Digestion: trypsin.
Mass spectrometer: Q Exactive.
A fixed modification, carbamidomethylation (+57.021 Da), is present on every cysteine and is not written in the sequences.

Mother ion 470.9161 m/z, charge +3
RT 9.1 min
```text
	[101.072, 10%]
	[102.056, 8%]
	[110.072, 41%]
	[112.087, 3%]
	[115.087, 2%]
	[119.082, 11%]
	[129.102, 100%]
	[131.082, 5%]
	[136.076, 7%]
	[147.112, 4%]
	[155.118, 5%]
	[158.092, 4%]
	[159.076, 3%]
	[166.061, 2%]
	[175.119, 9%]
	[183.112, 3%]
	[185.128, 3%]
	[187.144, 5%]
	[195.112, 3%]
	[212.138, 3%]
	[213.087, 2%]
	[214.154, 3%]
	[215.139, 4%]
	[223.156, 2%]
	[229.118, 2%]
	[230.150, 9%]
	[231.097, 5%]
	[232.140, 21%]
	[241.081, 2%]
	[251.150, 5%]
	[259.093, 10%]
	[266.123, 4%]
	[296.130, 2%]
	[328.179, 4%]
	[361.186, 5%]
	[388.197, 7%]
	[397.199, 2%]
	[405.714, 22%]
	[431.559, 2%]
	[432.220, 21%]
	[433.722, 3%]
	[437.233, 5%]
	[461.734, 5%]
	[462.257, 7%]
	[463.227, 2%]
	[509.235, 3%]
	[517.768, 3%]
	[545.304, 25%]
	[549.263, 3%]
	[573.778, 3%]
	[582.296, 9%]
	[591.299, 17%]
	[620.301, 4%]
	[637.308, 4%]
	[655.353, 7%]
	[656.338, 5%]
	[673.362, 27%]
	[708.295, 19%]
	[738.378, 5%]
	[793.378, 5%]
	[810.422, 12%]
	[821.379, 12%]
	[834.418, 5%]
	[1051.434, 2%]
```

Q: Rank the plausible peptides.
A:
1) TKEEIHQLAEGR 99%

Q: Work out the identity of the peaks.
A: 101.072 is immonium Q | 102.056 is immonium E | 110.072 is immonium H | 112.087 is immonium R-NH3 | 158.092 is y1-NH3 | 175.119 is y1 | 185.128 is LA internal | 212.138 is b2-H2O | 223.156 is IH-CO internal | 230.150 is b2 | 231.097 is EE-CO internal | 232.140 is y2 | 241.081 is EE-H2O internal | 251.150 is IH internal | 259.093 is EE internal | 266.123 is HQ internal | 328.179 is y6-H2O(2+) | 361.186 is y3 | 397.199 is y7-NH3(2+) | 405.714 is y7(2+) | 432.220 is y4 | 433.722 is b7(2+) | 437.233 is y11(3+) | 462.257 is y8(2+) | 509.235 is EEIH internal | 517.768 is y9-H2O(2+) | 545.304 is y5 | 582.296 is y10-H2O(2+) | 591.299 is y10(2+) | 655.353 is y11(2+) | 656.338 is y6-NH3 | 673.362 is y6 | 738.378 is b6 | 810.422 is y7